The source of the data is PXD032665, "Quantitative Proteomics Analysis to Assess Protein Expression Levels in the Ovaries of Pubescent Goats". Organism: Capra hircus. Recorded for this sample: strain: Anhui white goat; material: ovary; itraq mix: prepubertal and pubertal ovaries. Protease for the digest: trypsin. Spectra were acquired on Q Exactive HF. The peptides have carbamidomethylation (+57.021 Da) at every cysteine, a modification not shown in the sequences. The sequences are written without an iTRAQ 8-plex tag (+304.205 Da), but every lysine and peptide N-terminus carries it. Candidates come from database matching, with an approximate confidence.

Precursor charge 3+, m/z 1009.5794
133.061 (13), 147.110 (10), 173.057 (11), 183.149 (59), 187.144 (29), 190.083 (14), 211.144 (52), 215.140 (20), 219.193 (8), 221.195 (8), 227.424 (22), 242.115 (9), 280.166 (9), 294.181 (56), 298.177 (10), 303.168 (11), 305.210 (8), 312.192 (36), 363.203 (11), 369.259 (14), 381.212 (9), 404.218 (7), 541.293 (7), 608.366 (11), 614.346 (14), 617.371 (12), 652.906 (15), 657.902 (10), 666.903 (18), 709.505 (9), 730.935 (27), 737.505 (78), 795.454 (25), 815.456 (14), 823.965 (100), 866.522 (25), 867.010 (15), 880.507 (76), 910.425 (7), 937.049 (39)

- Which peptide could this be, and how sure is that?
  KPTGGPSVQEGLLPISTAAPLTLGN
Reliability: confident, 99%

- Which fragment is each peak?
  - 133.061: y1
- 173.057: y2-NH3
- 183.149: internal LP-CO
- 187.144: internal LT-CO
- 190.083: y2
- 211.144: internal LP
- 215.140: internal LT
- 280.166: internal PIS-H2O
- 294.181: internal PLT-H2O
- 298.177: internal PIS
- 303.168: y3
- 305.210: intact tag
- 312.192: internal PLT
- 369.259: b1^2
- 404.218: y4
- 541.293: internal PISTAA
- 608.366: b7-H2O^2
- 614.346: y6
- 617.371: b7^2
- 657.902: b8-H2O^2
- 666.903: b8^2
- 709.505: a1
- 730.935: b9^2
- 737.505: b1
- 795.454: b10^2
- 815.456: b11-NH3^2
- 823.965: b11^2
- 880.507: b12^2
- 937.049: b13^2

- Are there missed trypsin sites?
  There are none.